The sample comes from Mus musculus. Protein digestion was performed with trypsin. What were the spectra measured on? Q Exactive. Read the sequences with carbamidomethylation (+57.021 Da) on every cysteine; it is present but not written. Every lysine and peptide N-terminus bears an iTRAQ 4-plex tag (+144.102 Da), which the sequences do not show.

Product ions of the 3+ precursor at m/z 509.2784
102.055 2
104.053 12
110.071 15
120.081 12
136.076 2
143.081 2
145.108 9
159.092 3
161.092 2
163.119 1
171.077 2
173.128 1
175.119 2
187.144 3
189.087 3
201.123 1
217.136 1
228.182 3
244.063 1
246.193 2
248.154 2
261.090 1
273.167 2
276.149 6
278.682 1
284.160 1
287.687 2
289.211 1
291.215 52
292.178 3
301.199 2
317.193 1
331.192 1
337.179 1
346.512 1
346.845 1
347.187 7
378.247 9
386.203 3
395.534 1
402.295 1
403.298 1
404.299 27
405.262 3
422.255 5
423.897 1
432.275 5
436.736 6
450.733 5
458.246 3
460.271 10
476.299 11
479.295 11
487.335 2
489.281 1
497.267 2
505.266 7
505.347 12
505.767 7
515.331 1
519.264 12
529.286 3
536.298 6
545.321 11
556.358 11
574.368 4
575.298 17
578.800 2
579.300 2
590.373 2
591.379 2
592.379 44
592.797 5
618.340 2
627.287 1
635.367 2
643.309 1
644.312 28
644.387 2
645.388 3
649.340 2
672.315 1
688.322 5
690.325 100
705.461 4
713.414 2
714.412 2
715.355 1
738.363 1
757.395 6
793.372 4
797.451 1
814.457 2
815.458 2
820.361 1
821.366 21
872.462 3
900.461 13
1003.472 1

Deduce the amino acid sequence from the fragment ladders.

Precursor record: m/z 509.2784 | charge 3+ | neutral mass 1524.813 Da.

We read the y series from the C-terminus, starting from water plus a proton (19.018):
y1 291.215: +272.197 = K(+144.10)
y2 404.299: +113.084 = L/I
y3 505.347: +101.048 = T
y4 592.379: +87.032 = S
y5 705.461: +113.082 = L/I
Difference between MH+ and the last y ion: 820.36 = a gap (residues unknown)

From a start of one proton (1.007), the b ions read from the N-terminal end:
b1 276.149: +275.142 = M with the terminal +144.10
b2 347.187: +71.038 = A
b3 460.271: +113.084 = L/I
b4 575.298: +115.027 = D
b5 690.325: +115.027 = D
b6 821.366: +131.041 = M

Peptide match MALDDMISTLK; calc. mass 1524.814 Da. The mass differences alone cannot distinguish L from I.

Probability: 99%
Marked peaks: [(690.33, "b5"), (291.22, "y1"), (592.38, "y4"), (404.30, "y2"), (821.37, "b6"), (575.30, "b4"), (505.35, "y3"), (104.05, "immonium M"), (460.27, "b3"), (145.11, "whole tag"), (347.19, "b2"), (276.15, "b1"), (432.28, "a3"), (793.37, "a6"), (574.37, "y4-H2O"), (705.46, "y5"), (189.09, "int ST"), (161.09, "int ST-CO"), (248.15, "a1"), (171.08, "int ST-H2O"), (487.34, "y3-H2O"), (287.69, "y4-H2O++"), (672.32, "b5-H2O"), (201.12, "int IS"), (1003.47, "b8-H2O"), (173.13, "int IS-CO")]